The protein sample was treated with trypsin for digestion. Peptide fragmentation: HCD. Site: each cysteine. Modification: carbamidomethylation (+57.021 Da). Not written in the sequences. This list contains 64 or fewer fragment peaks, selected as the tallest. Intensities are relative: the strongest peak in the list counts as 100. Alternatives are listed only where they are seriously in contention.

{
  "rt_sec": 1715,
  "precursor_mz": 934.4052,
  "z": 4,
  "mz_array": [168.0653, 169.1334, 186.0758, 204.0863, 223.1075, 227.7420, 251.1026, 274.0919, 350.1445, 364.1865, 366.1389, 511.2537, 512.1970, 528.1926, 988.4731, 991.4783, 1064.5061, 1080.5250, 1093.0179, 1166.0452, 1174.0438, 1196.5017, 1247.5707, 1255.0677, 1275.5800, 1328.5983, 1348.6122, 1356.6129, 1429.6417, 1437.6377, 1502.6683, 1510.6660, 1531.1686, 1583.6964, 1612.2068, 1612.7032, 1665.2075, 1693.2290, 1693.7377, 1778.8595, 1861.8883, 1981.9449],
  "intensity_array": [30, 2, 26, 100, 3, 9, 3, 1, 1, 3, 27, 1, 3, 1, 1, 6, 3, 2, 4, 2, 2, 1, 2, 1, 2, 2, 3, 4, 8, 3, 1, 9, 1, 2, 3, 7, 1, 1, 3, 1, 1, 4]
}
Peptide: SYIFIYDGNKNSTTR plus an N-glycan near 1956 Da; its composition is open, strong, 90%
Marked peaks: 204.0863 = ox HexNAc | 168.0653 = ox HexNAc-2H2O | 366.1389 = ox HexHexNAc | 186.0758 = ox HexNAc-H2O | 991.4783 = Y1 2+ | 1093.0179 = Y2 2+ | 1981.9449 = Y1 | 512.1970 = ox HexHexNAcFuc | 251.1026 = b2 | 364.1865 = b3 | 1064.5061 = Y1+Fuc 2+ | 223.1075 = a2 | 1166.0452 = Y2+Fuc 2+ | 1174.0438 = Y3 2+ | 528.1926 = ox Hex2HexNAc | 511.2537 = b4 | 1778.8595 = Y0 | 1255.0677 = Y4 2+